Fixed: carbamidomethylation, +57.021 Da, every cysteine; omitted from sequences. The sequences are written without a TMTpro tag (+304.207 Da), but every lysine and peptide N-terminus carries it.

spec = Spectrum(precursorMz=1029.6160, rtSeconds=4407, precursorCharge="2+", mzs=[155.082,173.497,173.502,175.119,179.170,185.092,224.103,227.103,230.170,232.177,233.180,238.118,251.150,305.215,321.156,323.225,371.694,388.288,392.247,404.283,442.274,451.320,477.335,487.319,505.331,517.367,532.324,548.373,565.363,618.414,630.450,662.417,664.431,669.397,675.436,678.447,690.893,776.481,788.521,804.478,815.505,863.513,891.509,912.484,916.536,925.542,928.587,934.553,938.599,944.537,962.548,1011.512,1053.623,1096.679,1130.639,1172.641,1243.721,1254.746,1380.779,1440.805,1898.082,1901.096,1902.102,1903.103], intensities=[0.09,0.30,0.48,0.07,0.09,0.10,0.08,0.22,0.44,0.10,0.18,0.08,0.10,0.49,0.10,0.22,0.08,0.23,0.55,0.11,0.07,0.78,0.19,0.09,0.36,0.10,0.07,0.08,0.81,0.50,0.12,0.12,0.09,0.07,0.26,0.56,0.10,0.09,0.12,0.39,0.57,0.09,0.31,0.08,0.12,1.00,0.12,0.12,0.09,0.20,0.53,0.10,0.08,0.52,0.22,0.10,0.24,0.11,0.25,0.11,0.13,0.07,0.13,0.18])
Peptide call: SLLGESAPALHLNK, probability 0.99
Formula: C80[13C]14H158N20[15N]4O26
Theoretical neutral mass: 2057.2130 Da
Precursor error: +2.1 ppm
Intensity explained: 60%
Bonds covered: 12 of 13
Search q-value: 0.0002
Stretches of unproven order: P8-A9
Marked peaks:
* 451.320 = y1 +K
* 565.363 = y2 +N
* 678.447 = y3 +L
* 815.505 = y4 +H
* 928.587 = y5 +L
* 1096.679 = y7 +PA
* 1254.746 = y9 +SA
* 1440.805 = y11 +GE
* 392.247 = b1 +S
* 505.331 = b2 +L
* 618.414 = b3 +L
* 675.436 = b4 +G
* 804.478 = b5 +E
* 891.509 = b6 +S
* 962.548 = b7 +A
* 1130.639 = b9 +PA
* 1243.721 = b10 +L
* 1380.779 = b11 +H
* 690.893 = b11++
* 487.319 = b2-H2O
* 944.537 = b7-H2O
* 477.335 = a2
* 776.481 = a5
* 863.513 = a6
* 934.553 = a7
* 251.150 = internal LH
* 532.324 = internal PALHL
* 305.215 = whole tag

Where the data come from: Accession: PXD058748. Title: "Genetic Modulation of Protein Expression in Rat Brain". Source species: Rattus norvegicus. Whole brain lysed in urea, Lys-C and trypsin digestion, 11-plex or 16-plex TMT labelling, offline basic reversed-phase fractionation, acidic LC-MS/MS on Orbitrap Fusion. The digestion used trypsin. The measurements used Orbitrap Fusion as the mass spectrometer and HCD for fragmentation.